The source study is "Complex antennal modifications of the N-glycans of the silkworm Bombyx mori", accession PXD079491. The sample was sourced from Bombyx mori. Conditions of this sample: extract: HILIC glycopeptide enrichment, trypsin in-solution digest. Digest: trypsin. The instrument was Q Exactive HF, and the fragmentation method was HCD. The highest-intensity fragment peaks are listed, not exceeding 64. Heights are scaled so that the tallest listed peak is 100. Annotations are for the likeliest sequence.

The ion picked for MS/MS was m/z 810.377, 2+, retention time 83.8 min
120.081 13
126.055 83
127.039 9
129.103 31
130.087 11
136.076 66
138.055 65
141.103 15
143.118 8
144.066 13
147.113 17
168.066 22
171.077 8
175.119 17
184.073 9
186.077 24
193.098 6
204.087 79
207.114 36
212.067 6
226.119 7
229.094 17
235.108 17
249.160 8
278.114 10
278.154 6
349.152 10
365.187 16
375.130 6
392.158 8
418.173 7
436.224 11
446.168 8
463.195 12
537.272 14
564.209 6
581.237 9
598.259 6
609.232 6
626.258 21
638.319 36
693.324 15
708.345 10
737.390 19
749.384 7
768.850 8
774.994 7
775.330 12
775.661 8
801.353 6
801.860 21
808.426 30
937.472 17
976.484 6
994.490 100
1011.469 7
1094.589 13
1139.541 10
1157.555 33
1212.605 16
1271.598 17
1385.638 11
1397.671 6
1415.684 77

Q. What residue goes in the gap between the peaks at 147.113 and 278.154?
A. Peak-to-peak difference 131.041; matches methionine (M), residue mass 131.040.

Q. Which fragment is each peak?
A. 994.49: y10 | 136.08: immonium Y | 207.11: a2 | 638.32: y6 | 1157.56: y11 | 129.10: y1-H2O | 808.43: y8 | 801.86: prec-NH3^2 | 626.26: b5 | 737.39: y7 | 1271.60: y12 | 147.11: y1 | 235.11: b2 | 229.09: internal NN | 937.47: y9 | 365.19: y3 | 693.32: y13^2 | 537.27: y5 | 463.20: b4 | 436.22: y4 | 130.09: y1-NH3 | 1385.64: y13 | 349.15: b3 | 1139.54: y11-H2O | 278.11: internal YN | 446.17: b4-NH3 | 392.16: internal YNN | 976.48: y10-H2O | 278.15: y2 | 609.23: b5-NH3 | 598.26: a5

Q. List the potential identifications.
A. AYNNYGEAVTTASMK
Confidence: 99%
Could also be: none